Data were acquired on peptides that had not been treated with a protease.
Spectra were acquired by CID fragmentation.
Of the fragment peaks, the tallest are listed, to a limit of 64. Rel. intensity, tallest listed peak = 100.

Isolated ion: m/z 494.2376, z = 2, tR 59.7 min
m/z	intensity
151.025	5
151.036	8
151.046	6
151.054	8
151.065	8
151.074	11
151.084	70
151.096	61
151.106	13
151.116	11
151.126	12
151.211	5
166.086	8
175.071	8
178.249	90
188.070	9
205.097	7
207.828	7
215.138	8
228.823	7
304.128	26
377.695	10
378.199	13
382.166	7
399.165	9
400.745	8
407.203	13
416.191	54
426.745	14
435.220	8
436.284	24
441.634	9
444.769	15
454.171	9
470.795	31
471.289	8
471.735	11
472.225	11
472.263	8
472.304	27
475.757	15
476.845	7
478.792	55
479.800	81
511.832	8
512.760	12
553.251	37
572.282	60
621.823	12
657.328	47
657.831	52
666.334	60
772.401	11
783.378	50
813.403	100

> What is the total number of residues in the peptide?
Residues: 8.

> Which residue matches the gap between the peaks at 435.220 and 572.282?
The gap comes to 137.062. The residue that fits is histidine (H), residue mass 137.059.

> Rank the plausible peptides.
SSFLHPNW
Reliability: 99%

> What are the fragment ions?
205.097 = y1 +W | 416.191 = y3 +PN | 553.251 = y4 +H | 666.334 = y5 +L | 813.403 = y6 +F | 407.203 = y6^2+ | 175.071 = b2 +SS | 435.220 = b4 +FL | 572.282 = b5 +H | 783.378 = b7 +PN | 399.165 = y3-NH3 | 304.128 = b3-H2O